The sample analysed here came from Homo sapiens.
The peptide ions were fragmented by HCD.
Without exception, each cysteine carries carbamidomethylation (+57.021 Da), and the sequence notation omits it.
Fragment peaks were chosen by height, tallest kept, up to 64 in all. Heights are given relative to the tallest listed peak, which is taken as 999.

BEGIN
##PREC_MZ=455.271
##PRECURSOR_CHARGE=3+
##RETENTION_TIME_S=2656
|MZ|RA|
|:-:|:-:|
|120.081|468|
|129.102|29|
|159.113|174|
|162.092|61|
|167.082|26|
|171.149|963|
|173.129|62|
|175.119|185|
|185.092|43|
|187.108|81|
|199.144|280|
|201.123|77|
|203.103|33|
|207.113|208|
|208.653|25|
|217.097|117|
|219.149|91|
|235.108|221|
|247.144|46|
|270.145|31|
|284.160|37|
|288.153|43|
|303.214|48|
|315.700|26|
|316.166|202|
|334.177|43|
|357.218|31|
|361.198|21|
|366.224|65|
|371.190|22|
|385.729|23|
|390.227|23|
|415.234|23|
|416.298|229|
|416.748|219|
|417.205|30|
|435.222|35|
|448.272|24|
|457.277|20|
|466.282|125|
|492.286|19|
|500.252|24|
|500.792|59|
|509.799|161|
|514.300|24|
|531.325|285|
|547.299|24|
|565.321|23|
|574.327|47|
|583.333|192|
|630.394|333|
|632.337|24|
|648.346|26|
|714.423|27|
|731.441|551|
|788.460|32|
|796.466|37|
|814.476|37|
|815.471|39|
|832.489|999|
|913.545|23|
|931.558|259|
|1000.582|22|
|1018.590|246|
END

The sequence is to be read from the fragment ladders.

The 3+ precursor at m/z 455.271 corresponds to a neutral mass of 1362.791 Da.

y ladder (C-terminus first), start = water + proton (19.018):
y1 175.119: +156.101 = R
y2 303.214: +128.095 = K
y3 416.298: +113.084 = L/I
y4 531.325: +115.027 = D
y5 630.394: +99.069 = V
y6 731.441: +101.047 = T
y7 832.489: +101.048 = T
y8 931.558: +99.069 = V
y9 1018.590: +87.032 = S
Whole peptide (MH+) minus the last y ion: 345.21 = an unassigned stretch

Result: <345.21>SVTTVDLKR, incomplete where a mass is shown. Any L could be I.

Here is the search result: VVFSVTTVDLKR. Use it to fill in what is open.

345.21 Da is VVF, whose residues add up to 345.205.
Total: 1362.787 Da calculated, 1362.791 Da from the precursor.

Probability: 99%
Annotated peaks: 832.489 -> y7, 171.149 -> a2, 731.441 -> y6, 120.081 -> immonium F, 630.394 -> y5, 531.325 -> y4, 199.144 -> b2, 931.558 -> y8, 1018.590 -> y9, 416.298 -> y3, 235.108 -> int FS, 416.748 -> y7²⁺, 207.113 -> int FS-CO, 316.166 -> int VFS-H2O, 583.333 -> y10²⁺, 175.119 -> y1, 159.113 -> int SV-CO, 509.799 -> y9²⁺, 466.282 -> y8²⁺, 217.097 -> int FS-H2O, 219.149 -> int VF-CO, 187.108 -> int SV, 201.123 -> int VT, 366.224 -> y6²⁺, 173.129 -> int VT-CO, 500.792 -> y9-H2O²⁺, 303.214 -> y2, 574.327 -> y10-H2O²⁺, 247.144 -> int VF, 185.092 -> int TT-H2O, 334.177 -> int VFS, 815.471 -> b8-H2O, 814.476 -> y7-H2O, 435.222 -> int FSVT, 203.103 -> int TT, 357.218 -> y6-H2O²⁺, 315.700 -> y5²⁺, 208.653 -> y3²⁺, 514.300 -> b5-H2O, 415.234 -> b4-H2O, 913.545 -> y8-H2O, 1000.582 -> y9-H2O, 457.277 -> y8-H2O²⁺